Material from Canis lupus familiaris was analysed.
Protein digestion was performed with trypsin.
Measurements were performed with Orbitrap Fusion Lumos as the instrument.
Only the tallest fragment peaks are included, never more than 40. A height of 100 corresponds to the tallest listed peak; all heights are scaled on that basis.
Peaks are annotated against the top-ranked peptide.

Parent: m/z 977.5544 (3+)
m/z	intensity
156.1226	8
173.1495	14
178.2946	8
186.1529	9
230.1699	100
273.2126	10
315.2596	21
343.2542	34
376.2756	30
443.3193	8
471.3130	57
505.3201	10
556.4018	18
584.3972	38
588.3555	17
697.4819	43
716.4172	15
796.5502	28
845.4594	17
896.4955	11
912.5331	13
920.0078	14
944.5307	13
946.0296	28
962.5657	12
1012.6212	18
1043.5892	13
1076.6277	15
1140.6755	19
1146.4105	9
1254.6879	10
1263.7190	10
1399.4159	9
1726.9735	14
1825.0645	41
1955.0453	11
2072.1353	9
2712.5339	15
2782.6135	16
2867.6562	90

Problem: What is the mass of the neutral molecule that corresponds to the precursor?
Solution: A neutral mass of 2929.641 Da follows from (m/z − 1.00728) × 3.

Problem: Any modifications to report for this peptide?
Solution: Yes. To be listed: a TMT 6/10/11-plex tag on the N-terminus, a TMT 6/10/11-plex tag on K11, oxidation on M17 and a TMT 6/10/11-plex tag on K19.

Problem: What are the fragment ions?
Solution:
y1 +K[+229.1629]: 376.2756
y2 +E: 505.3201
b1 +[+229.1629]-L: 343.2542
b2 +Q: 471.3130
b3 +I: 584.3972
b4 +L: 697.4819
b5 +V: 796.5502
b7 +SE: 1012.6212
b8 +Q: 1140.6755
b12(2+): 912.5331
y3-CH4SO: 588.3555
y4-CH4SO: 716.4172
y5-CH4SO: 845.4594
y6-CH4SO: 944.5307
y7-CH4SO: 1043.5892
y11-CH4SO: 1726.9735
a1: 315.2596
a2: 443.3193
a3: 556.4018
cleaved tag: 230.1699

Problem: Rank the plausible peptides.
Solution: [+229.1629]-LQILVSEQPNK[+229.1629]DVVEQM[+15.9949]EK[+229.1629]
Match confidence: 0.99

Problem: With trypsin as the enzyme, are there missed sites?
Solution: 1, namely after K11.

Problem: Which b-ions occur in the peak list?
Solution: b1, b2, b3, b4, b5, b7, b8 and b12.

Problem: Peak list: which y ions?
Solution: y1 and y2.